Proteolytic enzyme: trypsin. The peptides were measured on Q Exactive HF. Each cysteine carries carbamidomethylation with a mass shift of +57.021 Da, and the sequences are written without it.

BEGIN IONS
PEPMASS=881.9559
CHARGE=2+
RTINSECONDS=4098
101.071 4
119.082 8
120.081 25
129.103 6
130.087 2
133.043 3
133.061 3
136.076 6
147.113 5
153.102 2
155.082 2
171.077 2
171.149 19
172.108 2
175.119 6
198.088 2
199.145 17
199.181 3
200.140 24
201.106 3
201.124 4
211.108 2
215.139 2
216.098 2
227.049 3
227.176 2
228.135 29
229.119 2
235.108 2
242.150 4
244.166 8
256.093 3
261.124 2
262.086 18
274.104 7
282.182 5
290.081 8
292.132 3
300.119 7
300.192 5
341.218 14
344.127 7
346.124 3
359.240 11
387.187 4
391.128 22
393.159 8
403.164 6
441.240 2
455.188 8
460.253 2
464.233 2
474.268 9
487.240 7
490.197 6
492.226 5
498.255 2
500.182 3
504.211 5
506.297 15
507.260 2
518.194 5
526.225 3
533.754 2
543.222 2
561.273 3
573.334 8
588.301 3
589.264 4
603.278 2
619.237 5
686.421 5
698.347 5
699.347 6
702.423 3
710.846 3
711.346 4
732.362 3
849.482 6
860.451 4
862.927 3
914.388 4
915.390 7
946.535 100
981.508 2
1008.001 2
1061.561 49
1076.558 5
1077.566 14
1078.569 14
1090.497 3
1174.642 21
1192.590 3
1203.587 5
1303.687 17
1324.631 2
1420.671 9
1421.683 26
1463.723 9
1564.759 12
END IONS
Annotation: 175.119 = y1+ +R, 359.240 = y3+ +LA, 474.268 = y4+ +D, 573.334 = y5+ +V, 686.421 = y6+ +L, 849.482 = y7+ +Y, 946.535 = y8+ +P, 1061.561 = y9+ +D, 1174.642 = y10+ +I, 1303.687 = y11+ +E, 1463.723 = y12+ +C, 732.362 = y12++, 1564.759 = y13+ +T, 199.145 = b2+ +VV, 300.192 = b3+ +T, 589.264 = b5+ +CE, 282.182 = b3-H2O+, 171.149 = a2+, 561.273 = a5+, 391.128 = TCE internal, 403.164 = CEI internal, 490.197 = VTCE internal, 504.211 = TCEI internal, 518.194 = CEID internal, 588.301 = PYLVD internal, 133.043 = C(cam) immonium, 136.076 = Y immonium
Candidates, best first:
#1 VVTCEIDPYLVDLAR (prob. 0.99)
Mods: only the fixed ones; Theoretical neutral mass: 1761.8971 Da; Matched intensity: 46%; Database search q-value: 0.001; Order taken from the database: L13-A14